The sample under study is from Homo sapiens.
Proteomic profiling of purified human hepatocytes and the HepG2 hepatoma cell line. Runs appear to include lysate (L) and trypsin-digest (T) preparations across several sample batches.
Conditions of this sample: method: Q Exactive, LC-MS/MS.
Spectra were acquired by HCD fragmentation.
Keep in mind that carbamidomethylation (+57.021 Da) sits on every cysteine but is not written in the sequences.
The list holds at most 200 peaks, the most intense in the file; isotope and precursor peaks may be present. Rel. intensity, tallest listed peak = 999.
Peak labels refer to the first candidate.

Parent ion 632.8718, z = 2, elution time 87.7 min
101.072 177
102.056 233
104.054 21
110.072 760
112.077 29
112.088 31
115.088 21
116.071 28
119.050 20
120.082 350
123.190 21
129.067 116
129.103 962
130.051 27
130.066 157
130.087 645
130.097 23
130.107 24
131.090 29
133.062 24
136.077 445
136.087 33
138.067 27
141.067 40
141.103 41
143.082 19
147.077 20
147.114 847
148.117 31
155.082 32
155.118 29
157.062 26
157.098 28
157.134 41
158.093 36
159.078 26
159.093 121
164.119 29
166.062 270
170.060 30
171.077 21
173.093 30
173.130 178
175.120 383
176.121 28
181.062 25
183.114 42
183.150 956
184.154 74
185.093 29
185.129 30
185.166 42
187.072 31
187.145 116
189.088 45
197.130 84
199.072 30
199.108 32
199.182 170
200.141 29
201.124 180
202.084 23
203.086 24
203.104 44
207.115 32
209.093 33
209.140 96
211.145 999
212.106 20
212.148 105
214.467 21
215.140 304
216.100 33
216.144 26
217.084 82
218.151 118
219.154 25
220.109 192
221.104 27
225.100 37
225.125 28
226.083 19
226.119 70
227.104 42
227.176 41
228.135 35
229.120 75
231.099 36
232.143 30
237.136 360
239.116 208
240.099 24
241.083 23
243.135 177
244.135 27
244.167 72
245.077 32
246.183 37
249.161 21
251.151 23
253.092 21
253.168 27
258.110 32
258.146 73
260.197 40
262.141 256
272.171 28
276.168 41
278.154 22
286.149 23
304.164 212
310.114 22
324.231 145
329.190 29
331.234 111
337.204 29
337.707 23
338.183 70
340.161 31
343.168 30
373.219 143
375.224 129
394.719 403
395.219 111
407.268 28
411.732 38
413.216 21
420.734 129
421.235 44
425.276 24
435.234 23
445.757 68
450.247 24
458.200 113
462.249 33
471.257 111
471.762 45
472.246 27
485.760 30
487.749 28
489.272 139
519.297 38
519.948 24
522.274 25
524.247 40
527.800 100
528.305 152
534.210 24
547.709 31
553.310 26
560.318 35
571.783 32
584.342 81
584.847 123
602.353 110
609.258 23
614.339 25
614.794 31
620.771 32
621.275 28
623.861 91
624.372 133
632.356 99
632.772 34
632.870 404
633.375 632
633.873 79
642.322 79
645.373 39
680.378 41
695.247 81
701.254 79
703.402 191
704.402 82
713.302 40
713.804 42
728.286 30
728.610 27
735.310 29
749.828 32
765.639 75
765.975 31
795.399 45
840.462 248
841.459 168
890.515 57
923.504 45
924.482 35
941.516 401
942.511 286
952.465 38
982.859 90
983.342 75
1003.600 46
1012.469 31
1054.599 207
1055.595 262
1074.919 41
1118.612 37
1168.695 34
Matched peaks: 147.114 = y1, 262.141 = y2, 375.224 = y3, 489.272 = y4, 602.353 = y5, 703.402 = y6, 840.462 = y7, 420.734 = y7 2+, 941.516 = y8, 471.257 = y8 2+, 1054.599 = y9, 527.800 = y9 2+, 584.342 = y10 2+, 211.145 = b2, 324.231 = b3, 425.276 = b4, 890.515 = b8, 445.757 = b8 2+, 1003.600 = b9, 129.103 = y1-H2O, 130.087 = y1-NH3, 472.246 = y4-NH3, 411.732 = y7-H2O 2+, 923.504 = y8-H2O, 924.482 = y8-NH3, 462.249 = y8-H2O 2+, 407.268 = b4-H2O, 645.373 = b6-H2O, 183.150 = a2, 623.861 = p-H2O 2+, 632.870 = p 2+, 187.145 = internal IT-CO, 197.130 = internal IT-H2O, 199.182 = internal LI-CO, 200.141 = internal LN-CO, 201.124 = internal LD-CO, 215.140 = internal IT, 221.104 = internal TH-H2O, 227.176 = internal LI, 228.135 = internal LN, 229.120 = internal LD, 239.116 = internal TH, 340.161 = internal THT, 110.072 = Imm-H, 131.090 = y1-NH3 isotope, 148.117 = y1 isotope, 184.154 = a2 isotope, 212.148 = b2 isotope, 216.144 = internal IT isotope, 421.235 = y7 2+ isotope, 471.762 = y8 2+ isotope, 704.402 = y6 isotope, 841.459 = y7 isotope, 942.511 = y8 isotope, 1055.595 = y9 isotope
Candidates:
1. PLITHTLNLDK - 0.99
Theoretical neutral mass: 1263.7187 Da
Precursor error: +8.2 ppm
Share of listed intensity explained: 53%
Bond coverage: 10 of 10
Source protein: Alcohol dehydrogenase 6 (ADH6, P28332)
Protein positions: 345-355
Taxon: Homo sapiens
Order not shown by the fragments: none